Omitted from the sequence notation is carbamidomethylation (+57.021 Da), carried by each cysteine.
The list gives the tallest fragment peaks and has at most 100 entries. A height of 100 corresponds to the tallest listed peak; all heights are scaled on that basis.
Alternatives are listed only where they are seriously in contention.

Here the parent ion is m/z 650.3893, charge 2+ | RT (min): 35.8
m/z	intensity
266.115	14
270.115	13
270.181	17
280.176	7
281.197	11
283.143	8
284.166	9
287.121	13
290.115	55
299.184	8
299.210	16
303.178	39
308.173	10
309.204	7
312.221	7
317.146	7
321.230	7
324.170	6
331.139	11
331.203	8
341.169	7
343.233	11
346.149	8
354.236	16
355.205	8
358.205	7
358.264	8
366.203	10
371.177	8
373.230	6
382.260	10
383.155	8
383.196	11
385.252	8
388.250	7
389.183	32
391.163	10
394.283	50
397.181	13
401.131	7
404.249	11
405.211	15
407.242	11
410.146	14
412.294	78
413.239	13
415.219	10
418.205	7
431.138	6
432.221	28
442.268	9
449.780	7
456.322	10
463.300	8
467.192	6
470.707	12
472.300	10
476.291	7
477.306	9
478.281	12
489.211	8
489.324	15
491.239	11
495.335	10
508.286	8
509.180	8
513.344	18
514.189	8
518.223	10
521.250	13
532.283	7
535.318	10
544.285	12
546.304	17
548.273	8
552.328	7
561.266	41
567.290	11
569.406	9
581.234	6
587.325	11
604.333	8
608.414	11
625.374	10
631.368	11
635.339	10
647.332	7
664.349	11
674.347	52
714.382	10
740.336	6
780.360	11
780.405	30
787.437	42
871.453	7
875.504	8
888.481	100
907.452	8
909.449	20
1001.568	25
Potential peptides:
#1 GIKLTIIEEQR [99%]
Error: +6.3 ppm
Backbone bonds with an ion: 7 of 10
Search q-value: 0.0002
Species: Hordeum vulgare
Observed mass: 1298.764 Da
Annotated peaks: 303.178: y2 +QR, 432.221: y3 +E, 561.266: y4 +E, 674.347: y5 +I, 787.437: y6 +I, 888.481: y7 +T, 1001.568: y8 +L, 299.210: b3 +GIK, 412.294: b4 +L, 513.344: b5 +T, 871.453: y7-NH3, 281.197: b3-H2O, 394.283: b4-H2O, 495.335: b5-H2O, 608.414: b6-H2O, 456.322: int. IKLT

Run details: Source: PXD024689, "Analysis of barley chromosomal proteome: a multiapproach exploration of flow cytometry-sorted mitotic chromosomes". The sample was sourced from Hordeum vulgare. The study characterises the proteome of barley mitotic metaphase chromosomes purified by flow cytometric sorting, testing several nuclease-assisted protein extraction and peptide fractionation protocols. Enrichment of chromosomal proteins was assessed against the original root-tip homogenate and the chromosome-depleted fraction. Conditions of this sample: strain: Morex. Protein digestion was performed with trypsin. Instrument | maXis.